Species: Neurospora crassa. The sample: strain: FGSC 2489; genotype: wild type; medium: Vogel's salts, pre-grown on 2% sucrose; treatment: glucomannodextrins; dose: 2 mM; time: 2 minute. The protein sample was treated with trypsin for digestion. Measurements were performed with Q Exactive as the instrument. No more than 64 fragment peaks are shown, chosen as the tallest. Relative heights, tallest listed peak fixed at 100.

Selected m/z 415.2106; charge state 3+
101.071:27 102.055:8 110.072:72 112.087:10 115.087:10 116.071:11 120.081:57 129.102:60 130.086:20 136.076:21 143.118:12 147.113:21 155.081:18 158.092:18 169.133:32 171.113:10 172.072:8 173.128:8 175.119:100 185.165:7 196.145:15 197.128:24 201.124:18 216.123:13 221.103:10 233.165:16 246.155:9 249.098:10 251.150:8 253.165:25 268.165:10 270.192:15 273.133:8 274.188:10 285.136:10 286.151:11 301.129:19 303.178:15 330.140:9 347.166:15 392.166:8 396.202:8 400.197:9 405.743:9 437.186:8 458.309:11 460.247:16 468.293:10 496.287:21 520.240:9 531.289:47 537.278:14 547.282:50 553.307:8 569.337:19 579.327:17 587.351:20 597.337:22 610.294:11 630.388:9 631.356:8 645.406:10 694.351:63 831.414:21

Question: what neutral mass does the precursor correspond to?
Evaluating 3 × (m/z − 1.00728) gives 1242.610 Da.

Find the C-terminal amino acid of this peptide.
R (arginine).

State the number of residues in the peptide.
Its length is 11 residues.

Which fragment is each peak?
175.119 -> y1, 347.166 -> y3, 460.247 -> y4, 547.282 -> y5, 694.351 -> y6, 831.414 -> y7, 171.113 -> b2, 158.092 -> y1-NH3, 330.140 -> y3-NH3, 143.118 -> a2, 437.186 -> int(GNQH), 101.071 -> imm. Q, 110.072 -> imm. H, 112.087 -> imm. R-NH3, 120.081 -> imm. F

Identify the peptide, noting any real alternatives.
- LGNQHFSLGDR	99%

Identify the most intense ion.
That's y1 at m/z 175.119, in other words the last residue (R), charge 1+.